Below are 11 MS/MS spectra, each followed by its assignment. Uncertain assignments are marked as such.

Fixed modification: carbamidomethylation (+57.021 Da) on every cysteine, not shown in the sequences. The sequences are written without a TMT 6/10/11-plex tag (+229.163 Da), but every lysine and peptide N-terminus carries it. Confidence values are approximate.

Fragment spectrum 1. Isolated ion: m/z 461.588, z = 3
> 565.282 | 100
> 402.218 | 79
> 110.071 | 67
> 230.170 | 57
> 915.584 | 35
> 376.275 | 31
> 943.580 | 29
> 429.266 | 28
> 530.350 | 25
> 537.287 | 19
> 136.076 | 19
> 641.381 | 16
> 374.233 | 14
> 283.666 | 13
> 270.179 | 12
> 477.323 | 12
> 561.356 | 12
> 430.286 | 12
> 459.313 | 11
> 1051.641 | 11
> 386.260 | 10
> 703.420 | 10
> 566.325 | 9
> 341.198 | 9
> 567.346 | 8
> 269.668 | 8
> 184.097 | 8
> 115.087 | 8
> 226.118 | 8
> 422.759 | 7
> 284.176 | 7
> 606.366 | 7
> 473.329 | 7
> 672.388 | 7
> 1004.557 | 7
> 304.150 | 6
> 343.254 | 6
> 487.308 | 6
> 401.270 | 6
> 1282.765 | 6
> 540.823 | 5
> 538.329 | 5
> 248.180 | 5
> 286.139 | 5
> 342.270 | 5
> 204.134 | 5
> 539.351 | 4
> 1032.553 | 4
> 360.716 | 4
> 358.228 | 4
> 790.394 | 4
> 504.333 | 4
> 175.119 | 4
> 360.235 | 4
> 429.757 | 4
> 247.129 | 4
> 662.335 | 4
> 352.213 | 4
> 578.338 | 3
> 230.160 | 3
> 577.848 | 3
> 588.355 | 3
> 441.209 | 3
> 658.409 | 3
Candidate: no confident match

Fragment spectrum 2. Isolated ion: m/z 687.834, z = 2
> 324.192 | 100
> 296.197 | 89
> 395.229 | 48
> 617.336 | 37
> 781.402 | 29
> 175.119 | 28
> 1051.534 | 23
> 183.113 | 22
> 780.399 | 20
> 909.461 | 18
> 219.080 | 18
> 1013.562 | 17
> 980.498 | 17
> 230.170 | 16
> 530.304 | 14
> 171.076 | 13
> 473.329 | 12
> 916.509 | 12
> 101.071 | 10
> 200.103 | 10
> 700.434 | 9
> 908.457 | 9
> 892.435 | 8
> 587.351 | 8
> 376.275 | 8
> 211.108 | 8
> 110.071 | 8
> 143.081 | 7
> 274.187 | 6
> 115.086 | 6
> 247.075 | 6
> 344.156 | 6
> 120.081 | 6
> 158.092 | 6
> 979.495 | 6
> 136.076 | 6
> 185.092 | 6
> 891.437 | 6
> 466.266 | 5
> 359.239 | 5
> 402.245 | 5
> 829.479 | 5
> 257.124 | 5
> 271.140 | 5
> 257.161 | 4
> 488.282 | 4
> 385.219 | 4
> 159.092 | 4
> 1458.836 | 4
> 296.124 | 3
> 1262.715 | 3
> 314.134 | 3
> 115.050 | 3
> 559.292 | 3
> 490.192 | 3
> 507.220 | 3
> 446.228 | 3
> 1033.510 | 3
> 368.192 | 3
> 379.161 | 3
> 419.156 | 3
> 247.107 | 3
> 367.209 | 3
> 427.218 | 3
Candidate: unassigned

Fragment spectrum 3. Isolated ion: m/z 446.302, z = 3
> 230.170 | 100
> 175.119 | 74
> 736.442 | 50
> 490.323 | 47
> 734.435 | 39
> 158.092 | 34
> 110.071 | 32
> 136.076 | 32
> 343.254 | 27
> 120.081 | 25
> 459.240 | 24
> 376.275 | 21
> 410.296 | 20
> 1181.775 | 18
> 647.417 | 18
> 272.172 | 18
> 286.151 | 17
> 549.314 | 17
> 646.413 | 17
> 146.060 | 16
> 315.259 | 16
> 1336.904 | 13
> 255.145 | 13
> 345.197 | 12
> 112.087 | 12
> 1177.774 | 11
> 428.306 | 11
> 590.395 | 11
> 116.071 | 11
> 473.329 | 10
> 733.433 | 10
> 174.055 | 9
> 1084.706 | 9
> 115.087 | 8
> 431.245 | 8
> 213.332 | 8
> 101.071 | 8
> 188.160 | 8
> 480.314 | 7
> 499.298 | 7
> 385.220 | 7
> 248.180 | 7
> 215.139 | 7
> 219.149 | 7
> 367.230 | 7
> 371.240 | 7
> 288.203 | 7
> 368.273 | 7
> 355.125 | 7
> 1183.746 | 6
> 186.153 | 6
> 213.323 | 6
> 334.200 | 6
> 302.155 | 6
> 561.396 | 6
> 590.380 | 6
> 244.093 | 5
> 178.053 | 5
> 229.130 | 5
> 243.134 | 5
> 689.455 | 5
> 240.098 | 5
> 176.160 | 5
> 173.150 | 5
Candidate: none found

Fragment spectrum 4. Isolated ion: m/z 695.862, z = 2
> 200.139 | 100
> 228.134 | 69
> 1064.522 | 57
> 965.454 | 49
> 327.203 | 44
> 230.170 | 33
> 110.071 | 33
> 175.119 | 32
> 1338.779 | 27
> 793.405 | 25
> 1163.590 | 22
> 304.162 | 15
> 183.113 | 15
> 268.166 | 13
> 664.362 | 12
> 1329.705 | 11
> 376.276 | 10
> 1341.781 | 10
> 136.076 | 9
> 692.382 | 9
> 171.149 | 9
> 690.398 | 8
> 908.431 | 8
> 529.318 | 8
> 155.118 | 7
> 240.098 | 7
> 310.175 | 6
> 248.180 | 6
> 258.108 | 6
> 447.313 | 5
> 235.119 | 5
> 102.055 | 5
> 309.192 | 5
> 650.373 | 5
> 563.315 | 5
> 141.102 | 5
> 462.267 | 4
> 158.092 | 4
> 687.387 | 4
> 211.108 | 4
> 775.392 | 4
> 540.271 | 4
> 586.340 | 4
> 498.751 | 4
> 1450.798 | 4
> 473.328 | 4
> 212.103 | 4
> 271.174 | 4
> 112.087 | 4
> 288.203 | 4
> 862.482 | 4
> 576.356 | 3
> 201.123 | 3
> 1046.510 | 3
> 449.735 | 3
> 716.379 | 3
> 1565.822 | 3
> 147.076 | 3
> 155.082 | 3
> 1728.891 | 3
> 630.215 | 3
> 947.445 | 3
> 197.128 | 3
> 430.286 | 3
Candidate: no confident match

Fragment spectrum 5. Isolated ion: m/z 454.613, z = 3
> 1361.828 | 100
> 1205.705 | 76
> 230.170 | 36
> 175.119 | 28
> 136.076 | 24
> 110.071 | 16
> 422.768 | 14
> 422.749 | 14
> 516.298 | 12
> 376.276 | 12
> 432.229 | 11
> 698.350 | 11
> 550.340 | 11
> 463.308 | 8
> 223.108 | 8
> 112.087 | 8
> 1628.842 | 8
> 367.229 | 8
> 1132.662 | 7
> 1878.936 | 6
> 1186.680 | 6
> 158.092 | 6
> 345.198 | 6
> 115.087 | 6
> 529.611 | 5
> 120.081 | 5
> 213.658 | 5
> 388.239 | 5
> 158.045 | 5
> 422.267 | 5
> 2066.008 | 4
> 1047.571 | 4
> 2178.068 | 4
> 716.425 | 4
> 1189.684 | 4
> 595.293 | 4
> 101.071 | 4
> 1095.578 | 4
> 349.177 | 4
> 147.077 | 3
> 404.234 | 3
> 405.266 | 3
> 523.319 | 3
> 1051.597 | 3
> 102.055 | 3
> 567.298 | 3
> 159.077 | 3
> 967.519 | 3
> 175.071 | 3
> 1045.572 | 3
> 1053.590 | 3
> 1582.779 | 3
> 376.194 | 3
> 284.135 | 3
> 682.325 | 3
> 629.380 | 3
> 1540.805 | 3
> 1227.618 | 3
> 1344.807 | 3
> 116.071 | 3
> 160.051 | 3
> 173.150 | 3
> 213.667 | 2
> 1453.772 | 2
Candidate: SAQLNSKR (more likely than not)
Identified fragments: 175.119 is y1, 367.229 is y4++, 523.319 is y7++, 388.239 is b2, 516.298 is b3, 629.380 is b4, 158.092 is y1-NH3, 716.425 is y4-NH3, 1361.828 is p, 101.071 is imm(Q), 112.087 is imm(R-NH3), 230.170 is whole tag

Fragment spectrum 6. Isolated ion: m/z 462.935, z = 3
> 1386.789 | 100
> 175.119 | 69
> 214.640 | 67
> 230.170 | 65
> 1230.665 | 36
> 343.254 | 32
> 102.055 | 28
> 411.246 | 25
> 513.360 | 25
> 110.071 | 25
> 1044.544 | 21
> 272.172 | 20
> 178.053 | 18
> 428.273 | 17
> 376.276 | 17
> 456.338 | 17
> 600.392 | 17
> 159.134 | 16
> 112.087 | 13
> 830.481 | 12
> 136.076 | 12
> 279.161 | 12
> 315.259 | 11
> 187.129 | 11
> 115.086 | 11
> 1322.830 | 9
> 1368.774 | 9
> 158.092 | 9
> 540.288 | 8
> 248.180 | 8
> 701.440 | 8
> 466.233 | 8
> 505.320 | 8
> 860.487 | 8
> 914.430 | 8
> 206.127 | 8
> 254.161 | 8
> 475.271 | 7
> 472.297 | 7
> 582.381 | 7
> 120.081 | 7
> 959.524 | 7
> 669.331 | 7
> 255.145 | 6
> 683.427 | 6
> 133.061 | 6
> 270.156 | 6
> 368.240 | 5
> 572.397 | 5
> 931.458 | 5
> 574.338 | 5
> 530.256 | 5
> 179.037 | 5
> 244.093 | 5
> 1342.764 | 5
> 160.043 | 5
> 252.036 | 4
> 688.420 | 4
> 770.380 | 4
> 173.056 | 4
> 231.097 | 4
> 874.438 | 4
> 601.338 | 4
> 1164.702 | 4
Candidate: LIGSTEEPRR (almost certain)
Identified fragments: 175.119 is y1, 428.273 is y3, 214.640 is y3++, 279.161 is y4++, 874.438 is y7, 931.458 is y8, 466.233 is y8++, 1044.544 is y9, 343.254 is b1, 456.338 is b2, 513.360 is b3, 600.392 is b4, 701.440 is b5, 830.481 is b6, 959.524 is b7, 158.092 is y1-NH3, 411.246 is y3-NH3, 206.127 is y3-NH3++, 540.288 is y4-NH3, 270.156 is y4-H2O++, 669.331 is y5-NH3, 770.380 is y6-NH3, 914.430 is y8-NH3, 582.381 is b4-H2O, 683.427 is b5-H2O, 315.259 is a1, 572.397 is a4, 1386.789 is p, 231.097 is TE internal, 254.161 is PR internal, 102.055 is imm(E), 112.087 is imm(R-NH3), 230.170 is whole tag

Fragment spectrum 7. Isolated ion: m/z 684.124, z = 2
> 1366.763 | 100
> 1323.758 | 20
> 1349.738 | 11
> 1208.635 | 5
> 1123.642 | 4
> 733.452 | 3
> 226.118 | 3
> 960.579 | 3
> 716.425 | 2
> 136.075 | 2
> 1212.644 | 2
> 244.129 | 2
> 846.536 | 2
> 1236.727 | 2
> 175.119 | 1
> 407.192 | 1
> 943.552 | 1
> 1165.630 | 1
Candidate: no peptide assigned

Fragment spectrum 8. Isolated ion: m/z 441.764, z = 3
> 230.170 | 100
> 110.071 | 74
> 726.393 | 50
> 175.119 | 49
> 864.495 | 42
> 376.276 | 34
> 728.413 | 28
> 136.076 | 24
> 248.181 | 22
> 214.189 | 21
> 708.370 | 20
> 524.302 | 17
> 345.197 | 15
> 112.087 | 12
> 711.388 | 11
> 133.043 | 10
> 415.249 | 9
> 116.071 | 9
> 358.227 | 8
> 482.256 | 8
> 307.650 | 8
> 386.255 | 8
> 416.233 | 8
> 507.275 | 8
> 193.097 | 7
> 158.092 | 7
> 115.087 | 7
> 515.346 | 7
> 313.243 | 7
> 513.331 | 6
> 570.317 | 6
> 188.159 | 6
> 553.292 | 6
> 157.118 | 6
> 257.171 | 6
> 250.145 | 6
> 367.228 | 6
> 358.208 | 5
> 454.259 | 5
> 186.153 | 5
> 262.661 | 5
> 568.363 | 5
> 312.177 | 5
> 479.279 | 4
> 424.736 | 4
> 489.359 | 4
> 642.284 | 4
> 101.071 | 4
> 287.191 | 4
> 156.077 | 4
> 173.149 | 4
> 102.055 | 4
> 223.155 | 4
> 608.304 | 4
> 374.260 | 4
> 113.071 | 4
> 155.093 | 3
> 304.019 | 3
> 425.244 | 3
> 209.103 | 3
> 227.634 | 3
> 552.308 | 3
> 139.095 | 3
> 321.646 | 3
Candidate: unknown

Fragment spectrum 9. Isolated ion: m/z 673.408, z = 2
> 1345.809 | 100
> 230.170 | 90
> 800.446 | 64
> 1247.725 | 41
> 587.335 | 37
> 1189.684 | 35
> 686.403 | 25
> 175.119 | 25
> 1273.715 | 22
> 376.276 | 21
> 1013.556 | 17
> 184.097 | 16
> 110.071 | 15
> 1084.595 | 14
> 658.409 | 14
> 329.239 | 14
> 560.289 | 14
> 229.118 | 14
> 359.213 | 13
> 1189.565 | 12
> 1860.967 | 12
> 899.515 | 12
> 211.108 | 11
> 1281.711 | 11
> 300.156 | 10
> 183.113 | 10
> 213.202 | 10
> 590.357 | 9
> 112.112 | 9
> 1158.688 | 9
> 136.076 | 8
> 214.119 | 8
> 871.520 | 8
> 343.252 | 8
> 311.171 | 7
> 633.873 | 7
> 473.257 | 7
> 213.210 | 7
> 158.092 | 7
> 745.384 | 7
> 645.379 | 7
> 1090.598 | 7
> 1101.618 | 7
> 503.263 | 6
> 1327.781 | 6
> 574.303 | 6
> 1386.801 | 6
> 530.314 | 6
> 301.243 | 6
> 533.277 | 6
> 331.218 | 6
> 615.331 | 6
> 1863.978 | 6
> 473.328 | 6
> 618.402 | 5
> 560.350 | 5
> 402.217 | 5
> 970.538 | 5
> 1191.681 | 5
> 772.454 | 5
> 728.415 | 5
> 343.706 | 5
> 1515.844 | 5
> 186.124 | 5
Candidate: no reliable match

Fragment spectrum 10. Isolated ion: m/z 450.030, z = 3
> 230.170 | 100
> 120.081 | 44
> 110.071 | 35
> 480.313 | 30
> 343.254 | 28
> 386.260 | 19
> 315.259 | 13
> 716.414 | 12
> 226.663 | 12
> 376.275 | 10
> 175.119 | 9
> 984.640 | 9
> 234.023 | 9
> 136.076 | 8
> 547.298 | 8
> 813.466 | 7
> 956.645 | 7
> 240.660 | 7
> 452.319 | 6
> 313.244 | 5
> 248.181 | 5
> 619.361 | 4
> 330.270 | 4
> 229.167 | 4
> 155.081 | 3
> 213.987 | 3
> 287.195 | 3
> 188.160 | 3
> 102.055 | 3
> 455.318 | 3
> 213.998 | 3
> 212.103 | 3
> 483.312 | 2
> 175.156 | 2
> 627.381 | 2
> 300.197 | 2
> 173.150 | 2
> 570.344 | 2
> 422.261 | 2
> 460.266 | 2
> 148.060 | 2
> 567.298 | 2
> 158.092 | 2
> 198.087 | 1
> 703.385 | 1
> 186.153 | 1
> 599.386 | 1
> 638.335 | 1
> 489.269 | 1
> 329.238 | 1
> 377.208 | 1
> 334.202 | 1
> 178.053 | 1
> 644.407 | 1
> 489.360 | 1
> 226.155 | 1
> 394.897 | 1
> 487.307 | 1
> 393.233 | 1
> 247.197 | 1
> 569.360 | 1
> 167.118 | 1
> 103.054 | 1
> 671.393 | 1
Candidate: unidentified

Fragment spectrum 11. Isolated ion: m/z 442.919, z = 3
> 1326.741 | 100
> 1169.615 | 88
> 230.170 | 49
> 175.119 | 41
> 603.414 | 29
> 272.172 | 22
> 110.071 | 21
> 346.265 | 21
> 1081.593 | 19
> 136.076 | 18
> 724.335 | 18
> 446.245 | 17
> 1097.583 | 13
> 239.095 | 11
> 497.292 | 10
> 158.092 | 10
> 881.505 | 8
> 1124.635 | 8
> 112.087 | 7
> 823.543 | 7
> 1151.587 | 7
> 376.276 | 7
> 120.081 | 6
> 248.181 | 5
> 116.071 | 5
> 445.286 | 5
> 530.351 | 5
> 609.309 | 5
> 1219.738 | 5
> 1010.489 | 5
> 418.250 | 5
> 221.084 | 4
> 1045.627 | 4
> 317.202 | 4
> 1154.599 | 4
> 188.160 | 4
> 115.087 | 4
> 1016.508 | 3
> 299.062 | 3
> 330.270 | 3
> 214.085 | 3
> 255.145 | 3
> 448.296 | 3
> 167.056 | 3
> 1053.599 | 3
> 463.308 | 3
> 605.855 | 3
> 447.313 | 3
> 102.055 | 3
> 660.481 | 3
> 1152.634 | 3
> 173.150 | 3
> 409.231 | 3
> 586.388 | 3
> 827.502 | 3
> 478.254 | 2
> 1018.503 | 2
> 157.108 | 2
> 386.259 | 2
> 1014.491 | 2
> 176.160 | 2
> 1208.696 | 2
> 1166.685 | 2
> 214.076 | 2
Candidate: SEYDKAR (more likely than not)
Identified fragments: 175.119 is y1, 603.414 is y3, 881.505 is y5, 317.202 is b1, 446.245 is b2, 609.309 is b3, 724.335 is b4, 1081.593 is b5, 1152.634 is b6, 157.108 is y1-H2O, 158.092 is y1-NH3, 586.388 is y3-NH3, 418.250 is a2, 1053.599 is a5, 1124.635 is a6, 1326.741 is p, 102.055 is imm(E), 112.087 is imm(R-NH3), 136.076 is imm(Y), 230.170 is whole tag

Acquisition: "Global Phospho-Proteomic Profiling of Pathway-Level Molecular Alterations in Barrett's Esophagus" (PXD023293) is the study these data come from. organism=Homo sapiens. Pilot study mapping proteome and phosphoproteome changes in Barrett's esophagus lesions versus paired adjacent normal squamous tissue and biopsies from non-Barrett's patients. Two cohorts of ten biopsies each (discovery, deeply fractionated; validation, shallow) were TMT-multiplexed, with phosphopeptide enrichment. Digest: trypsin. Data acquired on Q Exactive HF-X. Fragment m/z values are singly charged equivalents where a charge could be assigned, and as recorded otherwise.